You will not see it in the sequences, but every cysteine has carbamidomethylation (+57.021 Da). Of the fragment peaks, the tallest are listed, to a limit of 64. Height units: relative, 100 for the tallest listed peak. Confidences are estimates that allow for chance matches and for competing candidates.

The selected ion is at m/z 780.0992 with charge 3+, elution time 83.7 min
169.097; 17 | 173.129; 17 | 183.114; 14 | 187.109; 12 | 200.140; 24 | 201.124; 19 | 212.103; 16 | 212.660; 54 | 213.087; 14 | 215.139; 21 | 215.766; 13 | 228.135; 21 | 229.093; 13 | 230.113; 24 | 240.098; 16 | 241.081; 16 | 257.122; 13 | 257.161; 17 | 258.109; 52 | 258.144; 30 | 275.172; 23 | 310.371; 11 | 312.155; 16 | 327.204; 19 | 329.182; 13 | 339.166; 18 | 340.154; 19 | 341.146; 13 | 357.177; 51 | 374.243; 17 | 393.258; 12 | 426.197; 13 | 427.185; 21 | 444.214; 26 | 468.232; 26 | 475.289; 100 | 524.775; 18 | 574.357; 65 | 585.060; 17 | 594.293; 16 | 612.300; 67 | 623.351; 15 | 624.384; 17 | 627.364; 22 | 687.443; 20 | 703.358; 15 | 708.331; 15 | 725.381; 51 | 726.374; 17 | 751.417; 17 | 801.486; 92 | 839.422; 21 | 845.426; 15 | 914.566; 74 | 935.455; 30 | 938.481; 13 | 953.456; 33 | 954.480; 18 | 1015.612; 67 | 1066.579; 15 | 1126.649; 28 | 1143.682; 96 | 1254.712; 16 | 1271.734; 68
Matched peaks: 275.172 y2, 374.243 y3, 475.289 y4, 574.357 y5, 687.443 y6, 801.486 y7, 914.566 y8, 1015.612 y9, 1143.682 y10, 1271.734 y11, 258.109 b2, 357.177 b3, 444.214 b4, 612.300 b6, 725.381 b7, 839.422 b8, 257.161 y2-H2O, 258.144 y2-NH3, 1126.649 y10-NH3, 1254.712 y11-NH3, 627.364 y11-H2O++, 240.098 b2-H2O, 241.081 b2-NH3, 339.166 b3-H2O, 340.154 b3-NH3, 426.197 b4-H2O, 427.185 b4-NH3, 594.293 b6-H2O, 935.455 b9-H2O, 230.113 a2, 329.182 a3, 169.097 int PA, 173.129 int VT-CO, 183.114 int VT-H2O, 187.109 int VS, 200.140 int LN-CO, 201.124 int VT, 215.139 int TL, 228.135 int LN, 229.093 int NN, 327.204 int NIV, 623.351 int PALNNL
Peptide: QEVSPALNNLQQTLNIVTVQK as its M+1 isotope (high, 90%)
Modifications: none; Elemental formula: C101H173N29O34; Intensity explained: 78%; Cleavages seen: 16 of 20; Source protein: Laminin subunit alpha-3 (LAMA3, Q16787); Organism: Homo sapiens

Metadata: Taxon: Homo sapiens. Proteins were subjected to digestion with trypsin. Fragmented using HCD.